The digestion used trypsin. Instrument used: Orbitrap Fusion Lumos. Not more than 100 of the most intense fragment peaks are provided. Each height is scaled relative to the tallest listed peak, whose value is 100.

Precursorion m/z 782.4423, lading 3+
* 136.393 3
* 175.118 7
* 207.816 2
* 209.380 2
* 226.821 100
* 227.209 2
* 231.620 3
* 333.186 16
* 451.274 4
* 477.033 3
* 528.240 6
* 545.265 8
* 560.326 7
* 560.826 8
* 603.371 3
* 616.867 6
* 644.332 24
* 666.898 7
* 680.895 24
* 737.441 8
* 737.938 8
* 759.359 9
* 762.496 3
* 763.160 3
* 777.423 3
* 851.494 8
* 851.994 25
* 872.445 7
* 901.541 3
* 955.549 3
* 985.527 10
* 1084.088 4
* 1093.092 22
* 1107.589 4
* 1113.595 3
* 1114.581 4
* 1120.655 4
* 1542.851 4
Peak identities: {"y1": 175.118, "y3": 333.186, "b5²⁺": 451.274, "y5-NH3": 528.240, "y5": 545.265, "b7²⁺": 560.326, "b7²⁺ M+1": 560.826, "b8²⁺": 616.867, "y6": 644.332, "b9²⁺": 680.895, "b10²⁺": 737.441, "b10²⁺ M+1": 737.938, "y7": 759.359, "b12²⁺": 851.494, "y8": 872.445, "b5": 901.541, "b6-NH3": 955.549, "y9": 985.527, "y10": 1113.595}
Peptide call: [TMTpro]-TRPLEAFIQLLDVPDSAR (0.99)
Modified residues: a TMTpro tag on the N-terminus | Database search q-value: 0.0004 | Neutral mass: 2344.305 Da | Residues the ladder does not order: T1-E5, A6-F7, P14-D15, S16-A17